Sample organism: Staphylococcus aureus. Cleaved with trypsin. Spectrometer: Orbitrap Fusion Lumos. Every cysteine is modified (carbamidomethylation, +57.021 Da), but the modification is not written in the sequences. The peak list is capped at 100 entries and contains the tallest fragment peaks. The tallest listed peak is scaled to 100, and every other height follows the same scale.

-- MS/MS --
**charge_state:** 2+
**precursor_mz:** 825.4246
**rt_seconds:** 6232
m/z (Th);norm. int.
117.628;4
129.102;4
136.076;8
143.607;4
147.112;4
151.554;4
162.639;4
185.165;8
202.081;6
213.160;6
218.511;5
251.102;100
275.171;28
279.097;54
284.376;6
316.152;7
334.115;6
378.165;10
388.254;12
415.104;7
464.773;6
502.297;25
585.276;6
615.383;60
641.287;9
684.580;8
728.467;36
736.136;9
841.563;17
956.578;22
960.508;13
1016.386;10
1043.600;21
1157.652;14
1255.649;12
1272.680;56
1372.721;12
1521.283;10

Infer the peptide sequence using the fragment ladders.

From precursor m/z 825.4246 and charge 2+, the neutral mass comes to 1648.835 Da.

y series read C-terminus first; origin at water plus a proton (19.018):
y1 147.112: +128.094 = K
y? 275.171: +128.059 = maybe Q, or A + G; order not shown
y? 388.254: +113.083 = L/I
y? 502.297: +114.043 = N
y? 615.383: +113.086 = L/I
y? 728.467: +113.084 = L/I
y? 956.578: +228.111 = maybe D + L/I, or E + V, or M + P; order not shown
y? 1043.600: +87.022 = S
y? 1157.652: +114.052 = N
y? 1272.680: +115.028 = D
Step from the final y ion to the whole peptide (MH+): 377.16 = an unresolved gap

Beginning at a proton (1.007), read the b ions from the N-terminus:
b2 279.097: +278.090 = maybe D + Y, or F + M, or M + M(+15.99); order not shown
b3 378.165: +99.068 = V

Combined: <gap 278.090>VDNS<gap 228.111>LLNL<gap 128.059>K. These steps give only the mass of each gap. I and L are not distinguished.

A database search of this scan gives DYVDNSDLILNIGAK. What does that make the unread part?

278.090: DY, 278.090 by calculation
228.111: DL, 228.111 by calculation
128.059: GA, 128.059 by calculation
Peptide mass: 1648.831 Da (calculated).

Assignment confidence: very strong
Assignments: {"147.112": "y1 +K", "275.171": "y3 +GA", "388.254": "y4 +I", "502.297": "y5 +N", "615.383": "y6 +L", "728.467": "y7 +I", "956.578": "y9 +DL", "1043.600": "y10 +S", "1157.652": "y11 +N", "1272.680": "y12 +D", "279.097": "b2 +DY", "378.165": "b3 +V", "129.102": "y1-H2O", "1255.649": "y12-NH3", "251.102": "a2", "202.081": "internal-NS", "316.152": "internal-SDL", "136.076": "Imm-Y"}